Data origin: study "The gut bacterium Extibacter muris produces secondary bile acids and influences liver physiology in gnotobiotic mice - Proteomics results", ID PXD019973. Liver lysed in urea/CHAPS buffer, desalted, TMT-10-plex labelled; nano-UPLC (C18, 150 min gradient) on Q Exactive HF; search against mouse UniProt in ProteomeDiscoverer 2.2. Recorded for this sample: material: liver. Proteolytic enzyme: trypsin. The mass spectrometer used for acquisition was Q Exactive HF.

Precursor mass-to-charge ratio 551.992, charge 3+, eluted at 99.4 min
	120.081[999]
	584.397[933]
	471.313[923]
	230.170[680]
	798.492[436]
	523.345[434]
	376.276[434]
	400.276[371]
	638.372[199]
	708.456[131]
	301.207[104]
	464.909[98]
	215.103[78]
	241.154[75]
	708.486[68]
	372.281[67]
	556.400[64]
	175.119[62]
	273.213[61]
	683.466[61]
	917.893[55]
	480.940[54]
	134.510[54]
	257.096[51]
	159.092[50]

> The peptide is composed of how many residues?
Number of residues: 11.

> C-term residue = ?
Lysine [K].

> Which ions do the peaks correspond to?
120.08 (imm(F)) | 584.40 (b4) | 471.31 (b3) | 230.17 (cleaved tag) | 798.49 (b6) | 523.35 (y2) | 376.28 (y1) | 400.28 (b2) | 638.37 (y3) | 301.21 (b1) | 215.10 (int. VD) | 372.28 (a2) | 556.40 (a4) | 273.21 (a1) | 683.47 (b5)

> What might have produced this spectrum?
[TMT6plex]-AVALVDAFDFK[TMT6plex]
Confidence: 99%
Lower-ranked matches: nothing close

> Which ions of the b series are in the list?
b1, b2, b3, b4, b5 and b6.

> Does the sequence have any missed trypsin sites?
Zero missed sites.

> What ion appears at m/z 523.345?
What appears at m/z 523.345 is y2, namely the last 2 residues (FK), charge 1+.

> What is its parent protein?
Peroxisomal acyl-coenzyme A oxidase 1 (Acox1, Q9R0H0), residues 603 to 613 (other genes whose proteins hold it: 1).